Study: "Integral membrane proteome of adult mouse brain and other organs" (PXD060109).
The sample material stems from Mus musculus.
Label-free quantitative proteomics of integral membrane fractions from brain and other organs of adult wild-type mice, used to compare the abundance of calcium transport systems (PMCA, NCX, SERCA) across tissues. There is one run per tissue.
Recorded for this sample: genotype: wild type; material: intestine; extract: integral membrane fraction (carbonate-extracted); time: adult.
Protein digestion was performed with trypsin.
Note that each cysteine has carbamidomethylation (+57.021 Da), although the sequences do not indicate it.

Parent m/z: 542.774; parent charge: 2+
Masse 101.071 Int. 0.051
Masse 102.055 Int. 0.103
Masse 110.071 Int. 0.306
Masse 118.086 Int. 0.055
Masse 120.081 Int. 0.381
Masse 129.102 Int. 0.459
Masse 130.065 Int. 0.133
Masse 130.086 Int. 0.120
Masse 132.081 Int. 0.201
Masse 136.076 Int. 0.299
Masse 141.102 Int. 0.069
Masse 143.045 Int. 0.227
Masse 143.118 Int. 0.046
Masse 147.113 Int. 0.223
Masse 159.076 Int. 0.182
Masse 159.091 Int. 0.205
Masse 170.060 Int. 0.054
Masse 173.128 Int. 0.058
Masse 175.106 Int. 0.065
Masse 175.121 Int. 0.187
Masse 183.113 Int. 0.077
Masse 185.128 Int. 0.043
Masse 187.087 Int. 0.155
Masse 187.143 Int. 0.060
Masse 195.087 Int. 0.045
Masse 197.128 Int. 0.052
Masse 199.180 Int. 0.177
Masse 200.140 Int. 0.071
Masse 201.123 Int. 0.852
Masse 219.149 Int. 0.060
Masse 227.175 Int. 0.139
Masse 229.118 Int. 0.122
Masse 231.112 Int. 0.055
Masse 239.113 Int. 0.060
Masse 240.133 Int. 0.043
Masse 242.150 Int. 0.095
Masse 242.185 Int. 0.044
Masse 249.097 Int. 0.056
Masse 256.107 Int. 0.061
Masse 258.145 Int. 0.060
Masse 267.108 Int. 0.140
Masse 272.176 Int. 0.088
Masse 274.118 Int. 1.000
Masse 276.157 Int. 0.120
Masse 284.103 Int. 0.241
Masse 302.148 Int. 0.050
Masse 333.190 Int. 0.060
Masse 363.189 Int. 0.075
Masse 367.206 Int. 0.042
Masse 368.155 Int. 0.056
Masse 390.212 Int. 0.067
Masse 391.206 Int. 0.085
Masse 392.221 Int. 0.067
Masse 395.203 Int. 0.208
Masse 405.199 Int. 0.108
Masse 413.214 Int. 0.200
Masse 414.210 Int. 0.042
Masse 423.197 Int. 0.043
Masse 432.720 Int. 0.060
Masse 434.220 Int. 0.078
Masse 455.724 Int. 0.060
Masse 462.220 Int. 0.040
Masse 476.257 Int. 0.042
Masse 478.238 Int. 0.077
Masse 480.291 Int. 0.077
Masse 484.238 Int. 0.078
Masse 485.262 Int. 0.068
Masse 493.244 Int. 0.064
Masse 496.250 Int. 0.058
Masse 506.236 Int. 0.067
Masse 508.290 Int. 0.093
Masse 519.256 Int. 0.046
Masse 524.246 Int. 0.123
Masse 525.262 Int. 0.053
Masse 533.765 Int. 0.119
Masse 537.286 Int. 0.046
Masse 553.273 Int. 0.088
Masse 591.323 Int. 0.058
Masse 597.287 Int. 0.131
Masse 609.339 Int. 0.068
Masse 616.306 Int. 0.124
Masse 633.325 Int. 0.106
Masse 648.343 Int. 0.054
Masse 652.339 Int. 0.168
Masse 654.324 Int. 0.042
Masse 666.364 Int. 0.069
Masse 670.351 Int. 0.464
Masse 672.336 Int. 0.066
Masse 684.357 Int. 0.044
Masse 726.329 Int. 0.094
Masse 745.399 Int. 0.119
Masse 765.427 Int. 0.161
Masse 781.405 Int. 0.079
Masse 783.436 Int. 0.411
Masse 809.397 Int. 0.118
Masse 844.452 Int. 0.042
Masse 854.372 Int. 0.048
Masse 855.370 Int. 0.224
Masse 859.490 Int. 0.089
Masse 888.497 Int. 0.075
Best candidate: DWIKEHTGV (very strong)
Mods: none | Monoisotopic mass: 1083.5349 Da | Cleavages seen: 7 of 8 | From protein: Suppressor of tumorigenicity 14 protein homolog (St14, P56677) | Protein positions: 847-855 | Species: Mus musculus
Fragment assignments: 102.055: imm(E) | 110.071: imm(H) | 118.086: y1+ | 159.091: imm(W) | 175.106: y2+ | 258.145: y3-H2O+ | 274.118: a2+ | 276.157: y3+ | 284.103: b2-H2O+ | 368.155: EHT internal | 392.221: y7++ | 395.203: y4-H2O+ | 405.199: b6++ | 413.214: y4+ | 455.724: b7++ | 476.257: y8-H2O++ | 484.238: b8++ | 485.262: y8++ | 496.250: KEHT internal | 508.290: IKEH internal | 524.246: y5-H2O+ | 533.765: precursor-H2O++ | 652.339: y6-H2O+ | 654.324: b5-H2O+ | 670.351: y6+ | 672.336: b5+ | 765.427: y7-H2O+ | 783.436: y7+ | 809.397: b6+